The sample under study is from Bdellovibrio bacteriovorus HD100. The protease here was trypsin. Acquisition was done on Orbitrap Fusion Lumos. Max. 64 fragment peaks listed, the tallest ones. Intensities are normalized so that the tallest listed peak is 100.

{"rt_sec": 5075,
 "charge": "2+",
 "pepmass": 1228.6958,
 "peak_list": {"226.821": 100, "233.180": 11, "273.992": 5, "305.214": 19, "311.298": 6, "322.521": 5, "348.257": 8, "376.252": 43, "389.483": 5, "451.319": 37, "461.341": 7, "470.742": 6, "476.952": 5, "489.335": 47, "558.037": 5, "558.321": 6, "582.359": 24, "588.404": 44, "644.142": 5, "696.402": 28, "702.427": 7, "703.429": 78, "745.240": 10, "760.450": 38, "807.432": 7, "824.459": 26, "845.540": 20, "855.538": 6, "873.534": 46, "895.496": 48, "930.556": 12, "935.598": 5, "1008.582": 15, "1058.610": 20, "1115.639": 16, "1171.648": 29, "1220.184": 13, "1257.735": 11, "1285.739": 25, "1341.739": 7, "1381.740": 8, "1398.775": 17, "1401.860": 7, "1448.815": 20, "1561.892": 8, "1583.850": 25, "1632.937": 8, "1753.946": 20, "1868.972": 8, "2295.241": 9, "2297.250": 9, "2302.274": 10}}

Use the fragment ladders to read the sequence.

Converting the precursor at m/z 1228.6958 (2+) to neutral mass gives 2455.377 Da.

y ladder as read from the C-terminus, with water plus a proton (19.018) as the base:
y1 451.319: +432.301 = K(+304.21)
y2 582.359: +131.040 = M
y3 696.402: +114.043 = N
y4 824.459: +128.057 = Q
y5 895.496: +71.037 = A
y6 1008.582: +113.086 = L/I
y7 1171.648: +163.066 = Y
y9 1341.739: +170.091 = perhaps A + V, or G + L/I (order unknown)
y10 1398.775: +57.036 = G
y12 1583.850: +185.075 = perhaps A + N, or G + Q (order unknown)
y14 1753.946: +170.096 = perhaps A + V, or G + L/I (order unknown)
y15 1868.972: +115.026 = D
Subtract the last y ion from the whole peptide (MH+): 587.41 = a gap, not read here

With a proton (1.007) as the starting point, the b ladder from the N-terminus reads:
b1 376.252: +375.245 = A with the terminal +304.21
b2 489.335: +113.083 = L/I
b3 588.404: +99.069 = V
b4 703.429: +115.025 = D
b5 760.450: +57.021 = G
b6 873.534: +113.084 = L/I
b7 930.556: +57.022 = G
b8 1058.610: +128.054 = Q
b9 1115.639: +57.029 = G
b11 1285.739: +170.100 = perhaps A + V, or G + L/I (order unknown)
b12 1448.815: +163.076 = Y
b13 1561.892: +113.077 = L/I
b14 1632.937: +71.045 = A

These singly charged ions give only part of the sequence: (+304.21)-ALVDGLGQG<170.100>YLAQNMK(+304.21). L = Leu or Ile.

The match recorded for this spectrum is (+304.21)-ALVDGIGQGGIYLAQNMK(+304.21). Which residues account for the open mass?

170.100 = GI (calculated 170.106)
Total: 2455.375 Da calculated, 2455.377 Da from the precursor.

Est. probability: 0.99
Interpreted peaks: 305.214 tag ion, 348.257 a1, 376.252 b1, 451.319 y1, 461.341 a2, 489.335 b2, 582.359 y2, 588.404 b3, 696.402 y3, 703.429 b4, 760.450 b5, 807.432 y4-NH3, 824.459 y4, 845.540 a6, 873.534 b6, 895.496 y5, 930.556 b7, 1008.582 y6, 1058.610 b8, 1115.639 b9, 1171.648 y7, 1220.184 precursor-NH3++, 1285.739 b11, 1341.739 y9, 1381.740 y10-NH3, 1398.775 y10, 1448.815 b12, 1561.892 b13, 1583.850 y12, 1632.937 b14, 1753.946 y14, 1868.972 y15